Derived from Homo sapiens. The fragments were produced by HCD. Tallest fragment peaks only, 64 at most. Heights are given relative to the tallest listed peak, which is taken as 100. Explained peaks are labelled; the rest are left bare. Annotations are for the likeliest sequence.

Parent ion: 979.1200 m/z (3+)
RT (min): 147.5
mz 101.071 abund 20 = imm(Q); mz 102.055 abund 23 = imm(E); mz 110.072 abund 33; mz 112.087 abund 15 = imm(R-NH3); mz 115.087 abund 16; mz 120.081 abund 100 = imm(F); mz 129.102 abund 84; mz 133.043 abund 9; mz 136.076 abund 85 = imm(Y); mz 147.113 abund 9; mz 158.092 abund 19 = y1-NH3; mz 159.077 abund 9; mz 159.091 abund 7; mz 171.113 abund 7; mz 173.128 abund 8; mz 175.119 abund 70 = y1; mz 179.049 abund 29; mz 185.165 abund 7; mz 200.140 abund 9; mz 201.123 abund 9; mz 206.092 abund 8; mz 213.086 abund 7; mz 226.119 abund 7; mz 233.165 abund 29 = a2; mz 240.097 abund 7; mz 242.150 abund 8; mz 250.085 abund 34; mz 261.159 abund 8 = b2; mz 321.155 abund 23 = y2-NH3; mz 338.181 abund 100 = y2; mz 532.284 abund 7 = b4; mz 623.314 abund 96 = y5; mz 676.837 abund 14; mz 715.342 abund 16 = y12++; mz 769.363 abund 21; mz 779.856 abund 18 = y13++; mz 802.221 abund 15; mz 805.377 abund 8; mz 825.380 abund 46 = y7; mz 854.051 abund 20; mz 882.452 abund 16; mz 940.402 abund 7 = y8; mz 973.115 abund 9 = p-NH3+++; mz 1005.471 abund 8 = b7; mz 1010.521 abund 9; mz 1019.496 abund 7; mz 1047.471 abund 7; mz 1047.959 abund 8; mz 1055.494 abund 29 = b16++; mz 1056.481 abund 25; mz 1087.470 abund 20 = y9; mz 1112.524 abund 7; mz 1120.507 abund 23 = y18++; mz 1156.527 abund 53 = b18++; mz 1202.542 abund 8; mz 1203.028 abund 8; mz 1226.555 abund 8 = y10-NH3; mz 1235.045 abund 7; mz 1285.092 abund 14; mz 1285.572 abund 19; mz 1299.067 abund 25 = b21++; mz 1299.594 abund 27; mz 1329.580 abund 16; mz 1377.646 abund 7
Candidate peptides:
1. FLDRYFYNQEESVRFDSDVGEYR via the M+1 peak [0.90]
Theoretical neutral mass: 2933.3257 Da
Backbone bonds with an ion: 12 of 22
Neutral mass: 2934.338 Da (M+1 peak)
Stretches of unproven order: F1-L2, D3-R4, F6-Y7, N8-E10, S12-R14, S17-D18, V19-E21